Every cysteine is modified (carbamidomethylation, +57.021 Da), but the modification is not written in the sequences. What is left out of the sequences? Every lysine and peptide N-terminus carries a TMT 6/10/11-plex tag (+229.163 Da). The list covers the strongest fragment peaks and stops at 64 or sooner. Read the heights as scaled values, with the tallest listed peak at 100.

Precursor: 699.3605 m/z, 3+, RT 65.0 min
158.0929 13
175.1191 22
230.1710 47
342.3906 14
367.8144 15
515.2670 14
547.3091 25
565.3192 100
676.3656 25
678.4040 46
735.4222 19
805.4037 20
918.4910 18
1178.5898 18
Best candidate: SFTIGQEADIETLTGER
Probability correct: 0.90
Modified residues: only the fixed ones | Cleavages seen: 7 of 16 | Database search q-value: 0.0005 | Protein match: Fatty acid binding protein 1-B.1 (fabp1b.1, Q4VBT1) | Location: 62-78 | Taxon: Danio rerio | Precursor neutral mass: 2095.060 Da | Residues whose order the peaks leave open: S1-T3, Q6-D9, T12-E16
Ion assignments: 565.3192: b3; 230.1710: whole tag; 678.4040: b4; 676.3656: y6; 547.3091: b3-H2O; 175.1191: y1; 805.4037: y7; 735.4222: b5; 918.4910: y8; 1178.5898: b9; 158.0929: y1-NH3

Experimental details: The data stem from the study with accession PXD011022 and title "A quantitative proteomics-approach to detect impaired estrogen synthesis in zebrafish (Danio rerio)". Material from Danio rerio was analysed. Sample conditions: material: liver; time: 21 days exposure. The proteins were cleaved with trypsin. Acquired on Q Exactive.